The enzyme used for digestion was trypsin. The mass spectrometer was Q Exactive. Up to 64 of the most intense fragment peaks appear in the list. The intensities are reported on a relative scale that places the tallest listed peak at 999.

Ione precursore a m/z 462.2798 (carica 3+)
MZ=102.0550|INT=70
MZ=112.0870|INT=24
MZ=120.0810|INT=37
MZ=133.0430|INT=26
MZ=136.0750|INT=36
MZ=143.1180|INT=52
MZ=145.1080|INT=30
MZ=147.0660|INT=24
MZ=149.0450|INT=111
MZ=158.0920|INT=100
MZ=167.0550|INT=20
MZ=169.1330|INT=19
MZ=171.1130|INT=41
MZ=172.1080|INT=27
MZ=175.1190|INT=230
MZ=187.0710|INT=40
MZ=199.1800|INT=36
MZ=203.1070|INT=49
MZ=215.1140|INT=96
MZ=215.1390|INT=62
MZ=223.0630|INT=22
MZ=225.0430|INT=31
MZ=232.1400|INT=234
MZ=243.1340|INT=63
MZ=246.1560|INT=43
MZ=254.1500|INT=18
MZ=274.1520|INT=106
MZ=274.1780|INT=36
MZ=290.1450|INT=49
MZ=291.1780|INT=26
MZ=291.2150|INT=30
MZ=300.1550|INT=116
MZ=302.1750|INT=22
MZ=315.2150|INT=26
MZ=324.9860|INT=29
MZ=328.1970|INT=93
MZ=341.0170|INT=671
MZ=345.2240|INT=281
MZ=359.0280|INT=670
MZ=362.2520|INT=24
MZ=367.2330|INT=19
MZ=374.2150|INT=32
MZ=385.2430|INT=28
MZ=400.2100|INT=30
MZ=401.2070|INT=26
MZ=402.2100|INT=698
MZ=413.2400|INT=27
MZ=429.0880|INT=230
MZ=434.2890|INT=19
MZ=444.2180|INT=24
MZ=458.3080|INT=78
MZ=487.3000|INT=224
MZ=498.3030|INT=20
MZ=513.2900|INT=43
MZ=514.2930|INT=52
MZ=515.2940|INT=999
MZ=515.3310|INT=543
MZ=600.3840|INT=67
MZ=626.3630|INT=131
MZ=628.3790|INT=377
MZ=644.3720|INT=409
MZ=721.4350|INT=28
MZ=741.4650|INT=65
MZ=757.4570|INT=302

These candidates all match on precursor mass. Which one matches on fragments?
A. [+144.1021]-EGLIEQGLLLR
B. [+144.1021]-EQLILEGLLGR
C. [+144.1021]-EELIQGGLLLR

Option B: [+144.1021]-EQLILEGLLGR. Ion types: b and y; matched: 2 for A, 12 for B and 2 for C.

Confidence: firm
Explained peaks:
b3	515.2940
b2	402.2100
y5	515.3310
y6	644.3720
b4	628.3790
y7	757.4570
y3	345.2240
y2	232.1400
y1	175.1190
a3	487.3000
y6-H2O	626.3630
int LEG	300.1550
b1	274.1520
y1-NH3	158.0920
y2-NH3	215.1140
y3-NH3	328.1970
y4	458.3080
E immonium	102.0550
a4	600.3840
b5	741.4650
int LE	243.1340
int LE-CO	215.1390
int GL-CO	143.1180
a1	246.1560
int GL	171.1130
int EG	187.0710
a2	374.2150
cleaved tag	145.1080
int ILEG	413.2400
R-NH3 immonium	112.0870
y5-NH3	498.3030